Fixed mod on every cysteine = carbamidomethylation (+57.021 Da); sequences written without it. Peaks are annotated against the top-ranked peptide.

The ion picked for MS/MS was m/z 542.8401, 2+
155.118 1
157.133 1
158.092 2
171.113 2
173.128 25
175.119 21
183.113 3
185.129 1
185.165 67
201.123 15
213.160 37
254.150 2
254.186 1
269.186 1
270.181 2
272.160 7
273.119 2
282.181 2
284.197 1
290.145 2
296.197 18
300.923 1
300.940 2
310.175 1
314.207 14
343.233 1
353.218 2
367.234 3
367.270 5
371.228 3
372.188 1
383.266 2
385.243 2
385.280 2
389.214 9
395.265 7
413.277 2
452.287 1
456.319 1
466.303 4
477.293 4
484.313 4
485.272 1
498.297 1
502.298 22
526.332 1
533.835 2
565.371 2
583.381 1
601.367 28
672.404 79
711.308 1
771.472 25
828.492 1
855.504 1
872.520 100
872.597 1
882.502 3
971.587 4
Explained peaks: {"175.119": "y1 +R", "290.145": "y2 +D", "389.214": "y3 +V", "502.298": "y4 +L", "601.367": "y5 +V", "672.404": "y6 +A", "771.472": "y7 +V", "872.520": "y8 +T", "971.587": "y9 +V", "213.160": "b2 +LV", "314.207": "b3 +T", "413.277": "b4 +V", "484.313": "b5 +A", "583.381": "b6 +V", "158.092": "y1-NH3", "273.119": "y2-NH3", "372.188": "y3-NH3", "485.272": "y4-NH3", "477.293": "y9-H2O²⁺", "296.197": "b3-H2O", "395.265": "b4-H2O", "466.303": "b5-H2O", "565.371": "b6-H2O", "185.165": "a2", "385.280": "a4", "456.319": "a5", "533.835": "parent-H2O²⁺", "171.113": "internal VA", "173.128": "internal VT-CO", "183.113": "internal VT-H2O", "201.123": "internal VT", "254.150": "internal TVA-H2O", "270.181": "internal VAV", "272.160": "internal TVA", "284.197": "internal AVL", "371.228": "internal VTVA", "383.266": "internal VAVL"}
Match: LVTVAVLVDR, 99%
Formula: C49H89N13O14
Mass error: +0.4 ppm
Explained intensity: 93%
Backbone bonds with an ion: 9 of 9
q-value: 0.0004
Residues the ladder does not order: none

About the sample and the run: Recorded for this sample: organism: Botrytis cinerea; strain: B05.10; material: mycelium; genotype: wild type; medium: YEPD; extract: anti-lactyllysine enriched tryptic peptides. Proteins were proteolysed with trypsin. Instrument = Q Exactive HF; fragmentation = HCD.